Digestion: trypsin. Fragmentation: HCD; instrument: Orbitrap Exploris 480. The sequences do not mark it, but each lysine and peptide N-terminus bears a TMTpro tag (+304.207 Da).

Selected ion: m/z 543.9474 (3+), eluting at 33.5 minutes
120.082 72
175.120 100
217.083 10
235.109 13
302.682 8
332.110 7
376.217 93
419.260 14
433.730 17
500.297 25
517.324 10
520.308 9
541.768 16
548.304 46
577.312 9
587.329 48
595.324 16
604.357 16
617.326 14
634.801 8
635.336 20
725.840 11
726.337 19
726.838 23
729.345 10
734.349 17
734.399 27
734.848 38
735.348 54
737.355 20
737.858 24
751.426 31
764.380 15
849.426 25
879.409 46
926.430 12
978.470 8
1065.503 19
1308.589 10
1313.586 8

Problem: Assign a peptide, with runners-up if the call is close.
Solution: GGESEDFSSVRR
Probability correct: 99%

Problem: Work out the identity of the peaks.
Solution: 175.12 is y1 | 376.22 is y6 2+ | 120.08 is imm F | 587.33 is y5-NH3 | 548.30 is b3 | 879.41 is b6 | 751.43 is y6 | 734.40 is y6-NH3 | 849.43 is y7-NH3 | 500.30 is y4-NH3 | 635.34 is b4 | 1065.50 is y9-NH3 | 433.73 is y7 2+ | 604.36 is y5 | 541.77 is y9 2+ | 764.38 is b5 | 419.26 is b2 | 617.33 is b4-H2O | 235.11 is FS internal | 217.08 is ES internal | 517.32 is y4 | 520.31 is a3 | 978.47 is y8-NH3 | 302.68 is y5 2+ | 634.80 is y11 2+ | 332.11 is SED internal

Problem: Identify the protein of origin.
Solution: Acyl-CoA-binding domain-containing protein 5 (Acbd5, Q5XG73), residues 374 to 385.

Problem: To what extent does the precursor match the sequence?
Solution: The expected m/z is 543.9432, making the error +7.6 ppm.

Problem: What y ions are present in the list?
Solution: y1, y4, y5, y6, y7, y9 and y11.